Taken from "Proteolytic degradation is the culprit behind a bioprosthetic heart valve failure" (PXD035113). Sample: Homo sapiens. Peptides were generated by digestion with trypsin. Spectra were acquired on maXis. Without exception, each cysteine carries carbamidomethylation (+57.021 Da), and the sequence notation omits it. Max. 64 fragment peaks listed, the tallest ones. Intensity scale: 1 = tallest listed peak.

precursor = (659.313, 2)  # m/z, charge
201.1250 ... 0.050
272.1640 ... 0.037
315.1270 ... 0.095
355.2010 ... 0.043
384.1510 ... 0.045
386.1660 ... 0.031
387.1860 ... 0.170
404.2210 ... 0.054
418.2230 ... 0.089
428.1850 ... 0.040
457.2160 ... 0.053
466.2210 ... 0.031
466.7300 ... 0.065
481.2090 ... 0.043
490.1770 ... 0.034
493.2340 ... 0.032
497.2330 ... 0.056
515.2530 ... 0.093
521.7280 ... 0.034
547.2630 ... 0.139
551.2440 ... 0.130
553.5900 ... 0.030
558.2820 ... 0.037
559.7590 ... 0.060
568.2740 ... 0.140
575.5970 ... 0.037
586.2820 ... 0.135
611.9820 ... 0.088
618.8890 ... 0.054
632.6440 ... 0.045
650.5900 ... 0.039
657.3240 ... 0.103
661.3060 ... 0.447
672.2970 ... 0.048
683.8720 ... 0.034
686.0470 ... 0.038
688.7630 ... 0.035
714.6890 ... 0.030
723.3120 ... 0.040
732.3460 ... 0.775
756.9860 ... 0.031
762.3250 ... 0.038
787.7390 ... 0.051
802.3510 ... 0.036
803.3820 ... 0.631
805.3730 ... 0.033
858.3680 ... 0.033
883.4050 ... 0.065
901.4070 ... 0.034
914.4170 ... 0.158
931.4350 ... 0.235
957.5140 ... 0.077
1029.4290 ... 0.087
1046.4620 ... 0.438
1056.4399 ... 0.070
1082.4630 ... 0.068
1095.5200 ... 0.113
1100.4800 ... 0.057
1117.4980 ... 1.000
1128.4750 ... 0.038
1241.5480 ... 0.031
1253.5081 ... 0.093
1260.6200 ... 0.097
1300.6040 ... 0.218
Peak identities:
mz,ion
418.2230,y3 +WGR
547.2630,y4 +E
661.3060,y5 +N
732.3460,y6 +A
803.3820,y7 +A
931.4350,y8 +Q
466.2210,y8 2+
1046.4620,y9 +D
1117.4980,y10 +A
201.1250,b2 +SL
272.1640,b3 +A
387.1860,b4 +D
515.2530,b5 +Q
586.2820,b6 +A
657.3240,b7 +A
914.4170,y8-NH3
457.2160,y8-H2O 2+
1029.4290,y9-NH3
1100.4800,y10-NH3
497.2330,b5-H2O
568.2740,b6-H2O
386.1660,internal ADQA
Peptide call: SLADQAANEWGR, 99%
Calculated mass: 1316.6109 Da
Bond coverage: 8 of 11
Source protein: Serum amyloid A-1 protein (SAA1, P0DJI8)
Residues: 94-105
Observed mass: 1316.611 Da
Termini: one end was not made by the enzyme
Stretches of unproven order: S1-L2, W10-R12